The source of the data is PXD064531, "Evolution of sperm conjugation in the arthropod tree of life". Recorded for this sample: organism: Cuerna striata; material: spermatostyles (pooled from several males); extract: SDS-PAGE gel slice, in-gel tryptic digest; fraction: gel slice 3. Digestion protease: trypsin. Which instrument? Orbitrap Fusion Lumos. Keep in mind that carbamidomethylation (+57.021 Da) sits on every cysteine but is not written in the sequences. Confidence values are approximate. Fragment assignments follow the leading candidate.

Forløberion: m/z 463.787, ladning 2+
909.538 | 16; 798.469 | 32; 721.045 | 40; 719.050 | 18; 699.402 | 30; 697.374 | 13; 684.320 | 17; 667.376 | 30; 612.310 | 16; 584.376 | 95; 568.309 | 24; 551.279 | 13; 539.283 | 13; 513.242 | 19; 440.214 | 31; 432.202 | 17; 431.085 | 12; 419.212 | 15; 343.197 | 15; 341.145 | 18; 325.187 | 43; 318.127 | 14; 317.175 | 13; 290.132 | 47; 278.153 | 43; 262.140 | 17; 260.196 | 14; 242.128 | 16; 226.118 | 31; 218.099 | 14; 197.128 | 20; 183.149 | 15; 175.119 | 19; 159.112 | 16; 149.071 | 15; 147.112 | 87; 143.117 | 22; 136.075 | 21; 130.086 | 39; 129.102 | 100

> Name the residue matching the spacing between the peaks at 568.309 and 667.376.
Observed difference: 99.067. Matching residue: valine (V). Residue mass: 99.068.

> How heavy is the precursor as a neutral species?
Applying (m/z − 1.00728) × 2 yields 925.559 Da.

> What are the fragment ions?
- 147.112: y1
- 260.196: y2
- 584.376: y5
- 699.402: y6
- 798.469: y7
- 343.197: b3
- 568.309: b5
- 667.376: b6
- 129.102: y1-H2O
- 130.086: y1-NH3
- 325.187: b3-H2O
- 551.279: b5-NH3
- 341.145: internal DPQ
- 440.214: internal VDPQ

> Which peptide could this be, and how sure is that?
KVDPQVIK
P(correct): 0.99

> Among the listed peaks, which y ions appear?
y1, y2, y5, y6 and y7.